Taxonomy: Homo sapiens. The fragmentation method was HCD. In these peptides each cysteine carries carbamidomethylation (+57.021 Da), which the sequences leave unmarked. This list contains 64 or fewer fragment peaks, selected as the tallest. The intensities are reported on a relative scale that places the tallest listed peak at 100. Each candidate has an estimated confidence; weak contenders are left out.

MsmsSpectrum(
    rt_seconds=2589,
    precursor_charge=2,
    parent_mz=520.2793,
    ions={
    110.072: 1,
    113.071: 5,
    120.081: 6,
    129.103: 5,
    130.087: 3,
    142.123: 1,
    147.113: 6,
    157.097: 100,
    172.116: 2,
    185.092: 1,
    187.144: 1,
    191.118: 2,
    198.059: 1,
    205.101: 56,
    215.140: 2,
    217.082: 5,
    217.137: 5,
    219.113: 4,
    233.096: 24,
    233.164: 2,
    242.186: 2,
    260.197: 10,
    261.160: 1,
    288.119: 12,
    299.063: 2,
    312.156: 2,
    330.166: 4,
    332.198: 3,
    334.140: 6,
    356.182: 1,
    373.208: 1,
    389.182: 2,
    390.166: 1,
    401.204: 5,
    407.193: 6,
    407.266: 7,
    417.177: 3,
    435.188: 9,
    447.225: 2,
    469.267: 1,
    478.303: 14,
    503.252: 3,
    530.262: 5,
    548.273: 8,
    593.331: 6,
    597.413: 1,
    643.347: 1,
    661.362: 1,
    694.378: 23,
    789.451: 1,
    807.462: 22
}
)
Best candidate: TMITDAFLK
Estimated confidence: 99%
Lower-ranked matches: nothing close
Calculated monoisotopic mass: 1038.5420 Da
Precursor error: +2.0 ppm
Matched intensity: 61%
Bond coverage: 7 of 8
Protein: Deoxynucleoside triphosphate triphosphohydrolase SAMHD1 (SAMHD1, Q9Y3Z3)
Protein positions: 384-392
Organism: Homo sapiens
Residues the ladder does not order: T1-M2
Ion assignments: 120.08: imm(F) | 129.10: y1-H2O | 130.09: y1-NH3 | 147.11: y1 | 187.14: internal-IT-CO | 191.12: internal-AF-CO | 205.10: a2 | 215.14: internal-IT | 217.08: internal-TD | 219.11: internal-AF | 233.10: b2 | 233.16: internal-FL-CO | 242.19: y2-H2O | 260.20: y2 | 261.16: internal-FL | 288.12: internal-TDA | 312.16: internal-ITD-H2O | 330.17: internal-ITD | 332.20: internal-AFL | 334.14: internal-DAF | 401.20: internal-ITDA | 407.27: y3 | 435.19: internal-TDAF | 447.23: b4 | 478.30: y4 | 593.33: y5 | 694.38: y6 | 789.45: y7-H2O | 807.46: y7